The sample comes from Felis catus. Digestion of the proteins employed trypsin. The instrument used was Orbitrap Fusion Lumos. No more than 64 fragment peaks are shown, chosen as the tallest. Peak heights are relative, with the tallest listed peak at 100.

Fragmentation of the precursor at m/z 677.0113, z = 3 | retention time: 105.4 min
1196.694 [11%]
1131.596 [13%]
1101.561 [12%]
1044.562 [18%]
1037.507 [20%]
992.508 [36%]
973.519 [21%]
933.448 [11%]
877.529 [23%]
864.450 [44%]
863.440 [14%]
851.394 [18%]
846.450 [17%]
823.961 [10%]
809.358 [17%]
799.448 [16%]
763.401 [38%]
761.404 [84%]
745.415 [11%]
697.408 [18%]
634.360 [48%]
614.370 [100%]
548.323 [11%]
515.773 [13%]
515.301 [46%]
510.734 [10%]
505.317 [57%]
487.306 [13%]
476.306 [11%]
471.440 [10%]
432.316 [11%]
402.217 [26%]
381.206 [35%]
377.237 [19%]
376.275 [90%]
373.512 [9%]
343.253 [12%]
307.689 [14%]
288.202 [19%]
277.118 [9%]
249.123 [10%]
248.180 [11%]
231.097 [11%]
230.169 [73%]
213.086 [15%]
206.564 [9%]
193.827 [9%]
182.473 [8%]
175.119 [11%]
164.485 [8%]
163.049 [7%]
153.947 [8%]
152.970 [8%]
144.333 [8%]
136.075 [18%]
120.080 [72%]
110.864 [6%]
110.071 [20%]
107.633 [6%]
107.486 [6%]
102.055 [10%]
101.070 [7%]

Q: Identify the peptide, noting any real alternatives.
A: (+229.16)-GDIVM(+15.99)FEGATEEEK(+229.16) (firm)

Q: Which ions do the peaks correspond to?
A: 102.055 imm(E) | 120.080 imm(F) | 213.086 internal-TE-H2O | 230.169 cleaved tag | 231.097 internal-TE | 249.123 internal-FE-CO | 277.118 internal-FE | 376.275 y1 | 402.217 b2 | 487.306 a3 | 505.317 y2 | 515.301 b3 | 614.370 b4 | 634.360 y3 | 697.408 b5-CH4SO | 761.404 b5 | 763.401 y4 | 864.450 y5 | 973.519 b7-CH4SO | 992.508 y7 | 1037.507 b7

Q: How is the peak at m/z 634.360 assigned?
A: m/z: 634.360 | Ion: y3 | Description: the last 3 residues (EEK), charge 1+